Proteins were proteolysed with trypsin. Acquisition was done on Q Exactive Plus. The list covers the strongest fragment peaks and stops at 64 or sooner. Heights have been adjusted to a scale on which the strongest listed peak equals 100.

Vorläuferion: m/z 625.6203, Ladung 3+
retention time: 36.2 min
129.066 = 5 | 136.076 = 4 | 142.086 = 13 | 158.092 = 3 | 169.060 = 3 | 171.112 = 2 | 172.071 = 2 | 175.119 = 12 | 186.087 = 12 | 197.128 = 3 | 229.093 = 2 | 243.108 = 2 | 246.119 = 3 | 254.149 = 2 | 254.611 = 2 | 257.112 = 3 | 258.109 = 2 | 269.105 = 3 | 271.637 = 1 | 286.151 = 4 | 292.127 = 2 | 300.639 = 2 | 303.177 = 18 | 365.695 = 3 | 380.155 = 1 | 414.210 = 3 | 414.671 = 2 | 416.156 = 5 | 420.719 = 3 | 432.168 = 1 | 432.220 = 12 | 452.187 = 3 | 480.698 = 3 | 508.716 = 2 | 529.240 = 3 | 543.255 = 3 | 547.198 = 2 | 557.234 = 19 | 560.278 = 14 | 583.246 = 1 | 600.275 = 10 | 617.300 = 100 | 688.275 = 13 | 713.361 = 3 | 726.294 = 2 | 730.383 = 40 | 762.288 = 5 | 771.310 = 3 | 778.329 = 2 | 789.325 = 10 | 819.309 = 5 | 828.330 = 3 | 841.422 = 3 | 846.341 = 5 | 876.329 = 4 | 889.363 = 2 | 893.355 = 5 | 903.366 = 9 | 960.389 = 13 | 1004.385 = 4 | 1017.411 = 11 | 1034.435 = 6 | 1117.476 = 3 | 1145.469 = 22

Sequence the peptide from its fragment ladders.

Precursor: m/z 625.6203; charge: 3+; neutral mass: 1873.839 Da.

Reading the y ions from the C-terminus, with water plus a proton (19.018) as the start:
y1 175.119: +156.101 = R
y2 303.177: +128.058 = Q
y3 432.220: +129.043 = E
y4 560.278: +128.058 = Q
y5 617.300: +57.022 = G
y6 730.383: +113.083 = L/I
Whole peptide (MH+) minus the last y ion: 1144.46 = an unassigned stretch

We read the b series from the N-terminus, starting from a proton (1.007):
b1 142.086: +141.079 = V with the terminal +42.01
b2 257.112: +115.026 = D
b4 557.234: +300.122 = possibly H + Y, or N + W (order not shown)
b5 688.275: +131.041 = M
b6 789.325: +101.050 = T
b7 846.341: +57.016 = G
b8 903.366: +57.025 = G
b9 960.389: +57.023 = G
b10 1017.411: +57.022 = G
b11 1145.469: +128.058 = Q

Partial sequence: [+42.0106]-VD[gap 300.122]MTGGGGQLGQEQR. Each L may be isoleucine.

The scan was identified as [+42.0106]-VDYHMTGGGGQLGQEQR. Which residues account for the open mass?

YH weighs 300.122, for the gap of 300.122.
The whole peptide comes to 1873.838 Da, against 1873.839 measured.

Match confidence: 0.99
Interpreted peaks: 617.300 (y5); 730.383 (y6); 1145.469 (b11); 557.234 (b4); 303.177 (y2); 560.278 (y4); 960.389 (b9); 142.086 (b1); 688.275 (b5); 432.220 (y3); 186.087 (internal GQ); 175.119 (y1); 1017.411 (b10); 789.325 (b6); 600.275 (y5-NH3); 903.366 (b8); 416.156 (internal DYH); 846.341 (b7); 286.151 (y2-NH3); 136.076 (Y immonium); 713.361 (y6-NH3); 543.255 (y4-NH3); 257.112 (b2); 1117.476 (a11); 771.310 (b6-H2O); 480.698 (b9++); 841.422 (y7-NH3); 365.695 (y6++); 828.330 (b7-H2O); 529.240 (a4); 158.092 (y1-NH3); 414.210 (y3-H2O); 269.105 (internal HM); 452.187 (b8++); 420.719 (y7-H2O++); 243.108 (internal GGQ); 414.671 (b7-H2O++); 547.198 (internal DYHM); 229.093 (internal GGGG); 778.329 (b15-NH3++); 172.071 (internal GGG); 300.639 (y5-NH3++); 171.112 (internal LG); 258.109 (internal QE); 432.168 (internal YHM); 271.637 (y4-H2O++)